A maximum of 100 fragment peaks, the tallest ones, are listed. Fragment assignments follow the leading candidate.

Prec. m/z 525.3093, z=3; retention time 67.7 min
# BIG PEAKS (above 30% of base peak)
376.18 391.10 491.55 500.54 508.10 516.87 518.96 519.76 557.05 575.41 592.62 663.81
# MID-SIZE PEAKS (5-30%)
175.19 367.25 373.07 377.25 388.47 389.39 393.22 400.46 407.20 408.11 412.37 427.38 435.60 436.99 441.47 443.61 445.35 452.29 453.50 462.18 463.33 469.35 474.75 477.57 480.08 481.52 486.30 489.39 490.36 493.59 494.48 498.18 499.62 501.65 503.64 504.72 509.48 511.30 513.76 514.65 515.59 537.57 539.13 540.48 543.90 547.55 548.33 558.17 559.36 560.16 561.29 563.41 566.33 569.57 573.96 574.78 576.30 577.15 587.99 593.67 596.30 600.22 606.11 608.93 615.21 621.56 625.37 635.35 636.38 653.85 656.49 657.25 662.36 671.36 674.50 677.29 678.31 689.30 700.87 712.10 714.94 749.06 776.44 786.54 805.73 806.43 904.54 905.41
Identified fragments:
  175.19 y1
  388.47 y7(2+)
  391.10 y3
  400.46 b5(2+)
  462.18 y4
  486.30 b2
  500.54 b7(2+)
  509.48 y9(2+)
  557.05 b8(2+)
  575.41 y5
  576.30 y5 isotope
  592.62 b9(2+)
  608.93 y11(2+)
  904.54 y8
Possible identities:
1. K[TMT6plex]QALESILASER [high]
Elemental formula: C65[13C]4H121N18[15N]O22
Calculated mass: 1572.9038 Da
Matched intensity: 27%
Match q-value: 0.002
Protein: Rab3 GTPase-activating protein non-catalytic subunit (RAB3GAP2, Q9H2M9)
Location: 592-603
Order not fixed by the main ion series: S6-I7, S10-E11

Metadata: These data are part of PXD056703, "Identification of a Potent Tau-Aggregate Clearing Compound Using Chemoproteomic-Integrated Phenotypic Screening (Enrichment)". The sample comes from Homo sapiens. Experimental condition: strain: SH-SY5Y; material: cell lysate; extract: streptavidin enrichment of probe-labelled proteins. Proteolysis: trypsin. Precursors were fragmented using CID; instrument: Orbitrap Fusion Lumos. Fragment masses are of low resolution, good to about 0.5 m/z.